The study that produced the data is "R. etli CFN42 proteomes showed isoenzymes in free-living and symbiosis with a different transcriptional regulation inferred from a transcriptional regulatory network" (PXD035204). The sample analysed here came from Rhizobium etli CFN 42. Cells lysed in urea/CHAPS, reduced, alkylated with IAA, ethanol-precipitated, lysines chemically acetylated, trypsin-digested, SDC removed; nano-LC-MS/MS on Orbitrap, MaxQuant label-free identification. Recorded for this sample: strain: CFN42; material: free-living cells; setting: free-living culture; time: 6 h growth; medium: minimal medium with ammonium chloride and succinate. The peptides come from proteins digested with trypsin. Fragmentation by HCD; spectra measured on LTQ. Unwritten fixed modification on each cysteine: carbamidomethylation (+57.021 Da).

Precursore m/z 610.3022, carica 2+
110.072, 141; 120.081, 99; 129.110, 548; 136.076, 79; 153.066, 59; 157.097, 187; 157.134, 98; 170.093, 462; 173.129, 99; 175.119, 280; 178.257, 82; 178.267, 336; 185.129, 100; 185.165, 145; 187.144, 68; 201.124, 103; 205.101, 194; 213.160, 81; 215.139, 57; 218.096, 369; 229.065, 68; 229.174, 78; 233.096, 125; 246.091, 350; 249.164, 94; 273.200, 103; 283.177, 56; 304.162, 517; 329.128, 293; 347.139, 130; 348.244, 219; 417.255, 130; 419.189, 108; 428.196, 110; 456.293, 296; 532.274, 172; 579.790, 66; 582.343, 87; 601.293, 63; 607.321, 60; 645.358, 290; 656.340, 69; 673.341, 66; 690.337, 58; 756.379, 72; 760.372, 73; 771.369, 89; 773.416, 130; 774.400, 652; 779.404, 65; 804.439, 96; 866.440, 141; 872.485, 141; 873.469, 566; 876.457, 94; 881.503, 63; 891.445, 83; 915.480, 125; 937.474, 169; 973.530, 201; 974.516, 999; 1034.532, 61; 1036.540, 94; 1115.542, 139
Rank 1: NMTVQ(+0.98)ILDER (99%)
Error: -1.3 ppm; Bond coverage: 8 of 9; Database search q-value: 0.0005; Protein: DNA-directed RNA polymerase subunit beta' (rpoC, Q2K9M3); Location: 975-984
Peaks accounted for: int. TV-CO 173.129 | y1 175.119 | int. TV 201.124 | int. MT-CO 205.101 | a2 218.096 | b2-NH3 229.065 | int. MT 233.096 | b2 246.091 | y2 304.162 | b3-H2O 329.128 | b3 347.139 | y3 419.189 | b4-H2O 428.196 | y4 532.274 | prec-H2O++ 601.293 | y5 645.358 | y6 774.400 | y7 873.469 | y8 974.516